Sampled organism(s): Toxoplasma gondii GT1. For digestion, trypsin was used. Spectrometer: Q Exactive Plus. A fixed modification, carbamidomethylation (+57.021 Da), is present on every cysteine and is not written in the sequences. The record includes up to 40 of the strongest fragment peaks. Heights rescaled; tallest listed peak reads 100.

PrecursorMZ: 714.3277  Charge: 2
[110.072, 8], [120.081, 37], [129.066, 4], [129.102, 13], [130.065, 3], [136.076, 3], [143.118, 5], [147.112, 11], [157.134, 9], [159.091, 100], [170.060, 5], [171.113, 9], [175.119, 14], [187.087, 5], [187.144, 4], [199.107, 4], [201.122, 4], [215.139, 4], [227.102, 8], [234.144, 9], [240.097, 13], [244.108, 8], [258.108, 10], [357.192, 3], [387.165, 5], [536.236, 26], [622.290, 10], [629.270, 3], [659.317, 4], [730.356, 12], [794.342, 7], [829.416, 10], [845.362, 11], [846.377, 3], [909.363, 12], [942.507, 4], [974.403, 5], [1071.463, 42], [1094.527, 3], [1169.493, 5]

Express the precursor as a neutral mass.
The neutral mass is 1426.641 Da, from (m/z − 1.00728) × 2.

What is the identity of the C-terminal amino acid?
That is lysine (K).

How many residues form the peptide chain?
Its length is 12 residues.

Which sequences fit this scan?
LGWPESTYEMSK, almost certain

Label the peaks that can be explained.
159.09 imm. W, 1071.46 y9, 536.24 y9²⁺, 129.10 y1-H2O, 147.11 y1, 845.36 y7, 171.11 b2, 234.14 y2, 244.11 int GW, 227.10 int PE, 143.12 a2, 974.40 y8, 199.11 int PE-CO, 357.19 b3, 136.08 imm. Y, 629.27 y10²⁺